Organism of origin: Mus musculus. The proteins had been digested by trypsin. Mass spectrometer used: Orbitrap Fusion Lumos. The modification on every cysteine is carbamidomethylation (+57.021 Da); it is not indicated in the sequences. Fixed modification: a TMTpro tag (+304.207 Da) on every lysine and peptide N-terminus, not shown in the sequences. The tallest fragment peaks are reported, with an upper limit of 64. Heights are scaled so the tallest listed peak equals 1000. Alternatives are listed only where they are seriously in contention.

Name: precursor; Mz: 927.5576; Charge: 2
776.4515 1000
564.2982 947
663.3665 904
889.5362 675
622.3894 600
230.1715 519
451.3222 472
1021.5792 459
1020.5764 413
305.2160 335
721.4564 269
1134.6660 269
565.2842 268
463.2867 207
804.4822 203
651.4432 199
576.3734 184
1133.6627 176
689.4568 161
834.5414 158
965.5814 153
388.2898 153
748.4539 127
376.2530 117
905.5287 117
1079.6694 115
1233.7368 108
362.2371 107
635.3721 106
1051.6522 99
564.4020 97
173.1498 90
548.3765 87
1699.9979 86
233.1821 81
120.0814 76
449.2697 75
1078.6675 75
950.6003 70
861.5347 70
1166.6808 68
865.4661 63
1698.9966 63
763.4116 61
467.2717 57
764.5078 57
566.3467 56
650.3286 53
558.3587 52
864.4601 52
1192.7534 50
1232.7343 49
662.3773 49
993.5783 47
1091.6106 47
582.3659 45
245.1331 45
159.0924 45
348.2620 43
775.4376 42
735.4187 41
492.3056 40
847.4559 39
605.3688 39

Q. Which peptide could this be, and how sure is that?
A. GSDVIIMLVGNK
P(correct): 0.99

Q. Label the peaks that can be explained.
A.
mz,ion
776.4515,b(5)
564.2982,b(3)
663.3665,b(4)
889.5362,b(6)
622.3894,y(3)
451.3222,y(1)
1021.5792,b(7) isotope
1020.5764,b(7)
305.2160,whole tag
721.4564,y(4)
1133.6627,b(8)
834.5414,y(5)
965.5814,y(6)
748.4539,a(5)
362.2371,b(1)
635.3721,a(4)
449.2697,b(2)
1078.6675,y(7)
1232.7343,b(9)
245.1331,int. IM

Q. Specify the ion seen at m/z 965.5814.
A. What appears at m/z 965.5814 is y(6), namely the last 6 residues (MLVGNK), charge 1+.